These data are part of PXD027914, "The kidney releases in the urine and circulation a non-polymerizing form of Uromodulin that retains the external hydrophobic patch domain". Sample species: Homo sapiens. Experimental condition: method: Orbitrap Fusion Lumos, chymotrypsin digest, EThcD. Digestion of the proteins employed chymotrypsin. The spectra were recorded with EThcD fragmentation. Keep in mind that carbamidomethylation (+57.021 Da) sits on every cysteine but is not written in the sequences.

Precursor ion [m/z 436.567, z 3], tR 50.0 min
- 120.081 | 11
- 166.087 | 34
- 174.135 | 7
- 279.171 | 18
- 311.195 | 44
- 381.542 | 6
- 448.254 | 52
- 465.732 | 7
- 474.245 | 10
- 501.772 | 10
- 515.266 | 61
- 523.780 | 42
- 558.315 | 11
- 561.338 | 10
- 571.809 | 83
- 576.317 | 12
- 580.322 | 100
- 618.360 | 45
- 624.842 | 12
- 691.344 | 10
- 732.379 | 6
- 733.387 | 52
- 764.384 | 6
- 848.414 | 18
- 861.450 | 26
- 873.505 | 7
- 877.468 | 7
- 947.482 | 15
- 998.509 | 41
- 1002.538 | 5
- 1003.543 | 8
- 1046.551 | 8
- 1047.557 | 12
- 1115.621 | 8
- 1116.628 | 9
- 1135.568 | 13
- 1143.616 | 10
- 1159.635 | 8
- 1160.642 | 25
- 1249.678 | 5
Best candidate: RHHLGDDVVLF
Confidence in the match: near certain, 99%
Not ruled out: none in contention
PTMs: none
Molecular formula: C59H90N18O16
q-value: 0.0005
Protein: Beta-galactosidase (GLB1, P16278)
Taxon: Homo sapiens
Order not fixed by the main ion series: none
Peak annotations:
ion	m/z
y1	166.087
y2	279.171
y7	764.384
y8	877.468
z5	576.317
z6	691.344
z8	861.450
z9	998.509
z10	1135.568
b8^2	465.732
b9^2	515.266
b10^2	571.809
c1	174.135
c2	311.195
c3	448.254
c4	561.338
c5	618.360
c6	733.387
c7	848.414
c8	947.482
c8^2	474.245
c9	1046.551
c9^2	523.780
c10	1159.635
c10^2	580.322
c6-H	732.379
F immonium	120.081